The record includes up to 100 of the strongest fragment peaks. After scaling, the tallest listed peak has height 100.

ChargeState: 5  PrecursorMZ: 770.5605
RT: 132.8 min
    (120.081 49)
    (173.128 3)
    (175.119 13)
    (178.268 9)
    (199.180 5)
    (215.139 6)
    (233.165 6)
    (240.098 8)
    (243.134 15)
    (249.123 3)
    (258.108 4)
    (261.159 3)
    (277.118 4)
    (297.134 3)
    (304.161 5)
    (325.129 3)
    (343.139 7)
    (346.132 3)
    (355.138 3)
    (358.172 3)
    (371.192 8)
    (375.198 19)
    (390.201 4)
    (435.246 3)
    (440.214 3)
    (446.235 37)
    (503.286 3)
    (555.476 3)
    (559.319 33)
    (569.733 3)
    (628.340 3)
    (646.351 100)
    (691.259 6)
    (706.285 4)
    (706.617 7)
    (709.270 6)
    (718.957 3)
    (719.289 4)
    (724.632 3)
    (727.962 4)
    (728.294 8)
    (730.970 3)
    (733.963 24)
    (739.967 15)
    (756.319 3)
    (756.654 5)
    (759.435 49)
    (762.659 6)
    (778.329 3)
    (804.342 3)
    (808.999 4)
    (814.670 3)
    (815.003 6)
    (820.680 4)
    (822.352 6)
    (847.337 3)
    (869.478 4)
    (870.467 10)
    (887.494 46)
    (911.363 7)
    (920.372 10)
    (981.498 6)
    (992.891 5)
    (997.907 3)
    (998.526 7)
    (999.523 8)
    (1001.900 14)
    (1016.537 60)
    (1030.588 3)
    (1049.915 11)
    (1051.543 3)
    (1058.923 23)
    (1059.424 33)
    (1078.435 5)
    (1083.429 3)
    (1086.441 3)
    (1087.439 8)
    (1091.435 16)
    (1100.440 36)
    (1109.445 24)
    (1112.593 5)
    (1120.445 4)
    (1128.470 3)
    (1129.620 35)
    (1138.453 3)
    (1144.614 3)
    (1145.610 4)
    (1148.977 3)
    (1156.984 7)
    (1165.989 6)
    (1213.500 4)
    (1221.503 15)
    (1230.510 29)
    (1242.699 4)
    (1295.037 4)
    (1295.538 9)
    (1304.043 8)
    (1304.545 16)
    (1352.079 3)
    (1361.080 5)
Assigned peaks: nothing assigned
Assignment: unknown
Observed mass: 3847.766 Da

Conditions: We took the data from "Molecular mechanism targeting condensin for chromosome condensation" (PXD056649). Organism(s): Saccharomyces cerevisiae. Protease used: trypsin. What were the spectra measured on? Orbitrap Fusion Lumos.